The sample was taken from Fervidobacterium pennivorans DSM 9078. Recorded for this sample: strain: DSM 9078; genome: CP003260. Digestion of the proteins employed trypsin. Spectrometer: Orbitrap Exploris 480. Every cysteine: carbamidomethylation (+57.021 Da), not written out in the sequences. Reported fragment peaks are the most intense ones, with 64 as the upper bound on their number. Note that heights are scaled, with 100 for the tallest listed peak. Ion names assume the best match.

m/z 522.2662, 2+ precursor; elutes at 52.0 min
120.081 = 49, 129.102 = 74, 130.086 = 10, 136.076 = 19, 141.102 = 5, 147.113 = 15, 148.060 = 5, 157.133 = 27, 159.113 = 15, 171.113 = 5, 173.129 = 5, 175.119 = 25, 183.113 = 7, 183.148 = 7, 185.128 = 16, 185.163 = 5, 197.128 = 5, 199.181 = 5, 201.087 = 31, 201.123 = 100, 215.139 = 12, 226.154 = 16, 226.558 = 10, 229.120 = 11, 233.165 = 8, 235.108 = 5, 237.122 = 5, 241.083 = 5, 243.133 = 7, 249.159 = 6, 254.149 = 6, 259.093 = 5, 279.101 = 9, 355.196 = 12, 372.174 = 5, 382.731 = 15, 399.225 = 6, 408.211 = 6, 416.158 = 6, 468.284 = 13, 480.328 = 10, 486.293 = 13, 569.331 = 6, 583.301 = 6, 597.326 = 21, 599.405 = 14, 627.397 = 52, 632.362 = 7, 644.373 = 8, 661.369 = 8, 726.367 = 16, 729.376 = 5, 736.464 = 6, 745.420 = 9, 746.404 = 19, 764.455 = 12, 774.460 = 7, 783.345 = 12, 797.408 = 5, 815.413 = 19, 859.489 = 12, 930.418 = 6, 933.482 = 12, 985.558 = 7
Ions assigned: none made
Best hit: no reliable match
Observed mass: 1042.518 Da